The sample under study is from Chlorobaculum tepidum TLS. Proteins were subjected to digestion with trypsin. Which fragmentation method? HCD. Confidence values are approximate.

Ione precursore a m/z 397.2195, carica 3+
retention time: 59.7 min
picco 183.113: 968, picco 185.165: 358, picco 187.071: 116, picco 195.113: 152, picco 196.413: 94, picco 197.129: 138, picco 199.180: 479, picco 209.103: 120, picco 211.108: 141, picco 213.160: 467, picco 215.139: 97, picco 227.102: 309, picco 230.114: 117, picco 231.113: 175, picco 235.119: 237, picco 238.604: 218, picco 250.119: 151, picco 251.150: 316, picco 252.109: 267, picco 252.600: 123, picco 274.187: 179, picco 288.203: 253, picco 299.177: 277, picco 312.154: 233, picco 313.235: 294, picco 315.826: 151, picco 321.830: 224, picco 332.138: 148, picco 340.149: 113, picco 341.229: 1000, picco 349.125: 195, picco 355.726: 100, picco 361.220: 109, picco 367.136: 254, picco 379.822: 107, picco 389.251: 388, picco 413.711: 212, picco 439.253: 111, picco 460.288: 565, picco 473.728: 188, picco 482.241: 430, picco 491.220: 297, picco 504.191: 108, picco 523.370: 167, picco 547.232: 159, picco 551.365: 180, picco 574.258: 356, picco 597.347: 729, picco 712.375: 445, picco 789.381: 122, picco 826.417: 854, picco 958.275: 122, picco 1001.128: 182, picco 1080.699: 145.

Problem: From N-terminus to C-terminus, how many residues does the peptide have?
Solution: It has 10 residues.

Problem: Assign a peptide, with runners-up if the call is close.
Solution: IIHNDHATLR (secure)

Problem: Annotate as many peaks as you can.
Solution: 199.18 -> a2, 288.20 -> y2, 299.18 -> y5(2+), 321.83 -> y8(3+), 367.14 -> int(HND), 389.25 -> y3, 413.71 -> y7(2+), 460.29 -> y4, 473.73 -> y8-NH3(2+), 482.24 -> y8(2+), 504.19 -> int(HNDH), 597.35 -> y5, 712.38 -> y6, 826.42 -> y7